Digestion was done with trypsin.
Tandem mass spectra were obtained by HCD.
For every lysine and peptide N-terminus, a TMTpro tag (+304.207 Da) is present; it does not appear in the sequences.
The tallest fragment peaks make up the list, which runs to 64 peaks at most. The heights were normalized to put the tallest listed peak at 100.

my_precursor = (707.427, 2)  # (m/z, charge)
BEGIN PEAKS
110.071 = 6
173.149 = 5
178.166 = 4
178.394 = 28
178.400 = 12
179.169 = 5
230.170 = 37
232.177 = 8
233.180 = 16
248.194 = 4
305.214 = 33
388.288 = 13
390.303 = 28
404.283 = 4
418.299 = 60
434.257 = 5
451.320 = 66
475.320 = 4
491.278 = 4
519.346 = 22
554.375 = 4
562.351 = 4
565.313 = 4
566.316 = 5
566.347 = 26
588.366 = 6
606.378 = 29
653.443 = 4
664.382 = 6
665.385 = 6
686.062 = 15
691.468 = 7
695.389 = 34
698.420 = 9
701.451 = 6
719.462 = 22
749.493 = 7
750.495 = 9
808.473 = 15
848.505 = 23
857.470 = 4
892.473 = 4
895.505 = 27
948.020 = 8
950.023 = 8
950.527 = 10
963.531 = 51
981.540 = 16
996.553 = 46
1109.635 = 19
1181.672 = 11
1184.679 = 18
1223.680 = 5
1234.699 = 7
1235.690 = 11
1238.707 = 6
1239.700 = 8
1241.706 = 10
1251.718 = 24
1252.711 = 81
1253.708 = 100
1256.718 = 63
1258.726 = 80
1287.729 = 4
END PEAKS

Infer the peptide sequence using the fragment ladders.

Since the precursor at m/z 707.427 has charge 2+, its neutral mass is 1412.839 Da.

y series, reading in from the C-terminus, initial value water plus a proton (19.018):
y1 451.320: +432.302 = K(+304.21)
y2 566.347: +115.027 = D
y3 695.389: +129.042 = E
y4 808.473: +113.084 = L/I
y5 895.505: +87.032 = S
y6 996.553: +101.048 = T
What is left from the last y ion to MH+: 417.29 = L/I with the terminal +304.21

b ions in order from the N-terminus, measured from a proton (1.007):
b1 418.299: +417.292 = L/I with the terminal +304.21
b2 519.346: +101.047 = T
b3 606.378: +87.032 = S
b4 719.462: +113.084 = L/I
b5 848.505: +129.043 = E
b6 963.531: +115.026 = D
Taking water and the last b ion from MH+ leaves 432.31 = K(+304.21)

The peptide that matches is LTSIEDK, with a calculated mass of 1412.837 Da. The ladders do not distinguish L from I.

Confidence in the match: secure
Peak labels:
451.32  y1+
418.30  b1+
963.53  b6+
996.55  y6+
695.39  y3+
305.21  intact tag
606.38  b3+
390.30  a1+
895.51  y5+
566.35  y2+
848.51  b5+
719.46  b4+
519.35  b2+
808.47  y4+
698.42  precursor-H2O++
691.47  a4+
701.45  b4-H2O+
588.37  b3-H2O+